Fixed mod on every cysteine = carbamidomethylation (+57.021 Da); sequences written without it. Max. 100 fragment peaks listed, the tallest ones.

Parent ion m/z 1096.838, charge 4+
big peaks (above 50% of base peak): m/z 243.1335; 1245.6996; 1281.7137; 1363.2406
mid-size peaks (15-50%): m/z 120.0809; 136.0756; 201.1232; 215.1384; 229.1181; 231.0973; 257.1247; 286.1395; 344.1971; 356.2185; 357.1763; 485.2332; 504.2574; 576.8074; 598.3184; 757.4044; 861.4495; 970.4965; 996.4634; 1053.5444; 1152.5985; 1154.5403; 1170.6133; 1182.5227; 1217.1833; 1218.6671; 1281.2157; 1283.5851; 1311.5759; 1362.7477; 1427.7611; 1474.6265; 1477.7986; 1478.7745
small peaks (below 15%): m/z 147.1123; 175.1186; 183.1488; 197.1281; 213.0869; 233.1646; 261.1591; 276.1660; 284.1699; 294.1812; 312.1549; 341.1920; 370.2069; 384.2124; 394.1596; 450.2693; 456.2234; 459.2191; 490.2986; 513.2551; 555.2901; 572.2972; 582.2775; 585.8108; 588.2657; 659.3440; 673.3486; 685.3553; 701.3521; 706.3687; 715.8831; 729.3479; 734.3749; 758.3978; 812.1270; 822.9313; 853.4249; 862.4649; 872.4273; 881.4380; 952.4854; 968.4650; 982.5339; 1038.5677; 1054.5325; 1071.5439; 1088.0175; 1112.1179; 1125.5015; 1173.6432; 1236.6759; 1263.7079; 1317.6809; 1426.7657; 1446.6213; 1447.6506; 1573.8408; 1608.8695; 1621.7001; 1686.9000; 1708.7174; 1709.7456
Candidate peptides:
1. DLGAQISWVTVFLTEYAGPLFIYLLFYFRVPFIYGHK: 0.99
Mods: none
Molecular formula: C220H311N45O50
Explained intensity: 60%
Protein: Very-long-chain enoyl-CoA reductase (TECR, Q9NZ01)
Protein positions: 80-116
Organism: Homo sapiens
Observed mass: 4383.323 Da
Order not fixed by the main ion series: D1-L2, W8-V9, T14-E15, P19-L20, I22-L24, F28-V30, P31-I33
Fragment matches:
- 120.0809: imm F
- 136.0756: imm Y
- 147.1123: y_1
- 197.1281: internal-VP
- 201.1232: a_2
- 213.0869: internal-TE-H2O
- 215.1384: internal-LT
- 229.1181: b_2
- 231.0973: internal-TE
- 233.1646: internal-FL-CO
- 257.1247: internal-GAQ
- 261.1591: internal-FL
- 284.1699: y_2
- 286.1395: b_3
- 341.1920: y_3
- 344.1971: internal-VPF
- 357.1763: b_4
- 370.2069: internal-LGAQ
- 394.1596: internal-TEY
- 485.2332: b_5
- 504.2574: y_4
- 598.3184: b_6
- 685.3553: b_7
- 853.4249: b_8-H2O
- 861.4495: y_7
- 952.4854: b_9-H2O
- 970.4965: b_9
- 1038.5677: y_16++
- 1053.5444: b_10-H2O
- 1054.5325: b_10-NH3
- 1071.5439: b_10
- 1112.1179: y_17++
- 1152.5985: b_11-H2O
- 1170.6133: b_11
- 1217.1833: y_19++
- 1245.6996: y_20++
- 1263.7079: y_10
- 1281.2157: y_21++
- 1281.7137: y_21++ 13C
- 1317.6809: b_12
- 1362.7477: y_22++
- 1363.2406: y_22++ 13C
- 1426.7657: y_11
- 1477.7986: y_24++
- 1573.8408: y_12
- 1686.9000: y_13

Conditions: Sample origin: Homo sapiens. The proteins underwent trypsin digestion. Fragmentation was carried out by HCD.